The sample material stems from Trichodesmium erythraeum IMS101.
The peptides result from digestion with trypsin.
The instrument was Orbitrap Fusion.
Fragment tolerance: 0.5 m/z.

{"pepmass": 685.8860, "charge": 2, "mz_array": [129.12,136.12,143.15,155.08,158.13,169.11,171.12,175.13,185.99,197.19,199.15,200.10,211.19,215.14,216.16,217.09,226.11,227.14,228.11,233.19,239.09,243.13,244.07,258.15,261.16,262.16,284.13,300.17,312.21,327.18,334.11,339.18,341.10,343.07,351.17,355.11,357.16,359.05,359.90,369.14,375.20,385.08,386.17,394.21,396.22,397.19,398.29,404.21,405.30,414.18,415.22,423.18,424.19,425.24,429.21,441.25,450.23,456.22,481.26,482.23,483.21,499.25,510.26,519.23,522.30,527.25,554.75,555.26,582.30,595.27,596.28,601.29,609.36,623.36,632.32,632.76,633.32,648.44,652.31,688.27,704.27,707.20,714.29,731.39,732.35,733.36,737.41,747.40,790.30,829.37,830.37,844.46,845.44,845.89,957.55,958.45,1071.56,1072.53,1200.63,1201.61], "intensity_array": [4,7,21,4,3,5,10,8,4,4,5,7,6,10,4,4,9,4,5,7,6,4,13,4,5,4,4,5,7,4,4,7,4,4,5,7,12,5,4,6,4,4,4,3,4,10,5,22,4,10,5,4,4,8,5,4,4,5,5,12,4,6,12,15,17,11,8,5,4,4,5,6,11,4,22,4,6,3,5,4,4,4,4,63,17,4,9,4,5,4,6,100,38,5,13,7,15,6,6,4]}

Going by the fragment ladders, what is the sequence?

The precursor m/z of 685.8860 at charge 2+ translates to a neutral mass of 1369.757 Da.

y series, C-terminal end first, starting from the mass of water plus a proton (19.018):
y1 175.13: +156.11 = R
y3 404.21: +229.08 = a gap that may be D + N, or K/Q + T (this step gives no order)
y4 519.23: +115.02 = D
y5 632.32: +113.09 = L/I
y6 731.39: +99.07 = V
y7 844.46: +113.07 = L/I
y8 957.55: +113.09 = L/I
y9 1071.56: +114.01 = N
y10 1200.63: +129.07 = E
Delta (MH+ - last y): 170.13 = a gap that may be A + V, or G + L/I (this step gives no order)

b series, read from the N-terminus, starting from a proton (1.007):
b2 171.12: +170.11 = a gap that may be A + V, or G + L/I (this step gives no order)
b3 300.17: +129.05 = E
b4 414.18: +114.01 = N
b5 527.25: +113.07 = L/I

Reading, N- to C-terminus: [gap 170.11]ENLLVLD[gap 229.08]R (unresolved stretches are given as masses). L = Leu or Ile.

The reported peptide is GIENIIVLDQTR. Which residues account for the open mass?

170.11 Da is GI, whose residues add up to 170.106.
229.08 Da is QT, whose residues add up to 229.106.
Calculated mass 1369.757 Da; observed 1369.757 Da.

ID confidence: 0.99
Peaks accounted for:
m/z 844.46: y7+
m/z 731.39: y6+
m/z 845.44: y7+ 13C
m/z 632.32: y5+
m/z 404.21: y3+
m/z 143.15: a2+
m/z 732.35: y6+ 13C
m/z 1071.56: y9+
m/z 519.23: y4+
m/z 957.55: y8+
m/z 357.16: y6-H2O++
m/z 510.26: b5-NH3+
m/z 527.25: b5+
m/z 397.19: b4-NH3+
m/z 414.18: b4+
m/z 171.12: b2+
m/z 175.13: y1+
m/z 958.45: y8+ 13C
m/z 1072.53: y9+ 13C
m/z 499.25: a5+
m/z 1200.63: y10+
m/z 300.17: b3+
m/z 396.22: b4-H2O+
m/z 1201.61: y10+ 13C
m/z 258.15: y2-H2O+
m/z 405.30: y3+ 13C
m/z 623.36: b6-NH3+